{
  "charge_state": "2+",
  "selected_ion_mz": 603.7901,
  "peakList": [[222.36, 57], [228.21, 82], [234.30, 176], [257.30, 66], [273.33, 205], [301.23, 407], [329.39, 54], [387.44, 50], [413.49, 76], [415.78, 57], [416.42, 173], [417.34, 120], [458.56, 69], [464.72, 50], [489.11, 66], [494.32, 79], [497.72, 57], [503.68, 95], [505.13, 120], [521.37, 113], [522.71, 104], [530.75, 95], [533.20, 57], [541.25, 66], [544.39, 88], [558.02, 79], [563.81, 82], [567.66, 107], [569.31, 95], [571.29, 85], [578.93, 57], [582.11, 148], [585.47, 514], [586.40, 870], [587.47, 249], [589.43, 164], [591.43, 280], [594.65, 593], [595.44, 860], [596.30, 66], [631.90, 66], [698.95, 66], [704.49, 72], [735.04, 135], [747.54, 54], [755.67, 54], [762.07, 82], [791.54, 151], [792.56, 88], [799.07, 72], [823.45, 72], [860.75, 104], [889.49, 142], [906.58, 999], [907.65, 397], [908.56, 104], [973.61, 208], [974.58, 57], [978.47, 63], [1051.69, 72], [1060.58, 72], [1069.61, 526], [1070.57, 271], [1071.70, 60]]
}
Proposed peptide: HYDTTNQLSK - confident, 99%
Modifications: none
Formula: C51H79N15O19
Calculated mass: 1205.5677 Da
Explained intensity: 43%
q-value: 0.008
Precursor neutral mass: 1205.566 Da
Residues the ladder does not order: N6-L8
Labelled peaks: 906.58 = y8; 594.65 = precursor-H2O 2+; 1069.61 = y9; 301.23 = b2; 907.65 = y8 13C; 1070.57 = y9 13C; 973.61 = b8; 273.33 = a2; 234.30 = y2; 589.43 = y5; 791.54 = y7; 889.49 = y8-NH3; 792.56 = y7 13C; 704.49 = a6; 1051.69 = y9-H2O; 1060.58 = b9; 974.58 = b8 13C; 329.39 = y3-H2O

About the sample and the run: The study's record names Bathymodiolus thermophilus and Bathymodiolus azoricus. Conditions of this sample: material: gill tissue. The enzyme used for digestion was trypsin. MS2 resolution: low (0.5 m/z tolerance).